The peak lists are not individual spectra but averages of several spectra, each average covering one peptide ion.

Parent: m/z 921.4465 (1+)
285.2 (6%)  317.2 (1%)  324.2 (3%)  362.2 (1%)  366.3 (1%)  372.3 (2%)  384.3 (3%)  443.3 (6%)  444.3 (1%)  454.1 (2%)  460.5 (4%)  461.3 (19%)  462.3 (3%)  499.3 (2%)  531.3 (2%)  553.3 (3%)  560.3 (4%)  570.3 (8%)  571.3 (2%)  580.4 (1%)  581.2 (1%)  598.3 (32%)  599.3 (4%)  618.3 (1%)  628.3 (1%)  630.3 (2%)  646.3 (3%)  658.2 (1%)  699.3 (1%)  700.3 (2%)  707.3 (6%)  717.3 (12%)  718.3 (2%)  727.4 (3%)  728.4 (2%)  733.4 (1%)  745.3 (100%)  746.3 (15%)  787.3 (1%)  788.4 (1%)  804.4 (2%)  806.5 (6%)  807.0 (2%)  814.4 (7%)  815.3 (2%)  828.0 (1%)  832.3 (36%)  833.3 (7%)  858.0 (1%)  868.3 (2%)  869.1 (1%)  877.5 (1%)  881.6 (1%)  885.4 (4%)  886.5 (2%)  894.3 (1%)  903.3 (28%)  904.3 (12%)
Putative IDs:
#1 DVFVHFSA (very high, 99%)
Mods: none | Elemental formula: C44H60N10O12
Peak labels: 461.3 (b4 or y4) | 598.3 (b5) | 599.3 (b5 13C) | 717.3 (a6) | 727.4 (b6-H2O) | 728.4 (b6-H2O 13C) | 745.3 (b6) | 746.3 (b6 13C) | 814.4 (b7-H2O) | 815.3 (b7-H2O 13C) | 832.3 (b7) | 833.3 (b7 13C) | 903.3 (parent-H2O)

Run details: The sample was taken from Escherichia coli. MS2 fragmentation method: CID. Fragments were measured at unit resolution, so match them within 0.5 m/z.